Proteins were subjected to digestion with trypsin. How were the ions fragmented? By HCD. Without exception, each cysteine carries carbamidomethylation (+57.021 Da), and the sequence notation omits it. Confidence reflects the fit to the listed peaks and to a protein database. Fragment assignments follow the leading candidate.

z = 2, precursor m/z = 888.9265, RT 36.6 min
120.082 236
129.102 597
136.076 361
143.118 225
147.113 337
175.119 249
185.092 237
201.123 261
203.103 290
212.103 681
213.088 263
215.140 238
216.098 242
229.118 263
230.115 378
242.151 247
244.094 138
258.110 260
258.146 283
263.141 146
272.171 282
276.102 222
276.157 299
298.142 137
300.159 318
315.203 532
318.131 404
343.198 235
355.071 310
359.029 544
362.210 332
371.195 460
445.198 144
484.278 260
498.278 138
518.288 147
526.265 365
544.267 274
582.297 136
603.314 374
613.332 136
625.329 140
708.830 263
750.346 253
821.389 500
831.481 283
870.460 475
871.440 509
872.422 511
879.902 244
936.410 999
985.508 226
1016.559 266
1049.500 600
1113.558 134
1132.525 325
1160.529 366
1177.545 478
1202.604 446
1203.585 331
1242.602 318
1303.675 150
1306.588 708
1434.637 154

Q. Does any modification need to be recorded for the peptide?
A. Yes. Reportable: oxidation on M11.

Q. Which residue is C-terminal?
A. Lysine, K.

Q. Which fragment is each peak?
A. {"y1-H2O": 129.102, "y1": 147.113, "b3-H2O": 212.103, "b3": 230.115, "y2-H2O": 258.146, "int. AM[+15.9949]G": 276.102, "y2": 276.157, "int. IDA": 300.159, "a4": 315.203, "b4": 343.198, "int. LQE": 371.195, "b6-H2O": 582.297, "y6": 603.314, "y13-H2O++": 708.830, "y7": 750.346, "y8": 821.389, "y9": 936.410, "y10": 1049.500, "y11-CH4SO": 1113.558, "y11-NH3": 1160.529, "y11": 1177.545, "y12-CH4SO": 1242.602, "y12": 1306.588, "y13": 1434.637}

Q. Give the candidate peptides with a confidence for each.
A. ATGLQEQIDAM[+15.9949]GGNVEK (high)

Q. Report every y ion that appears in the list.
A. y1, y2, y6, y7, y8, y9, y10, y11, y12 and y13.

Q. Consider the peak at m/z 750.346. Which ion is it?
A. What appears at m/z 750.346 is y7, namely the last 7 residues (MGGNVEK), charge 1+.

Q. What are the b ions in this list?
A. b3 and b4.

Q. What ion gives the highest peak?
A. What appears at m/z 936.410 is y9, namely the last 9 residues (DAMGGNVEK), charge 1+.